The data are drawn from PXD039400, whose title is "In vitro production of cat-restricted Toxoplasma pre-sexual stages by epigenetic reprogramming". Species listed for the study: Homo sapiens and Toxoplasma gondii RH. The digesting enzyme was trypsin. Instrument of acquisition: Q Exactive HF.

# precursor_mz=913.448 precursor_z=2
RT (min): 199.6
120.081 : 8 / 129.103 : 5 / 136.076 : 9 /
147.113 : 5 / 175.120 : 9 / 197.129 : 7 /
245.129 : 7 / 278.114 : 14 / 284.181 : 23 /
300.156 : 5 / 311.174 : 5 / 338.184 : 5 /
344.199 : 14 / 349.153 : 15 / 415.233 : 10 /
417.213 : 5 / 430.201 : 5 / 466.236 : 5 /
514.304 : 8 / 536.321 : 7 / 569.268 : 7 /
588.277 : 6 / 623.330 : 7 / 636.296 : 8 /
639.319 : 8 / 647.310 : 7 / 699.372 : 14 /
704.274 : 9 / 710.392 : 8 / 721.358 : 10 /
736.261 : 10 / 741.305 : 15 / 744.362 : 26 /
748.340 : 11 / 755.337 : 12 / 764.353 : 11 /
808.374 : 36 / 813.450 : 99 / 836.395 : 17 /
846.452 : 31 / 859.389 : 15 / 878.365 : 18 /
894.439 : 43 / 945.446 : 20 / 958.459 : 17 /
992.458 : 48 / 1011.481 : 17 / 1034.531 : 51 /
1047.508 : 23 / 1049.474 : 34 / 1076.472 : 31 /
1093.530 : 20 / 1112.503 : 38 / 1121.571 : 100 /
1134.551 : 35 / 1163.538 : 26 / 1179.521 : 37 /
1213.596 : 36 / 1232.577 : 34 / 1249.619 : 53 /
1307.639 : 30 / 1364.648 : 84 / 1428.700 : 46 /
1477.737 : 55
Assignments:
- 1121.571: y9
- 1364.648: y11
- 1477.737: y12
- 1249.619: y10
- 1034.531: y8
- 846.452: y6
- 349.153: b3
- 278.114: b2
- 136.076: immonium Y
- 175.120: y1
- 120.081: immonium F
- 536.321: y4
- 300.156: internal-ALD
Candidate: YNALDQSSTFYLTFR
Match confidence: 99%
Modifications: none
Monoisotopic mass: 1824.8683 Da
Bond coverage: 9 of 14
Organism: Toxoplasma gondii
Precursor neutral mass: 1824.881 Da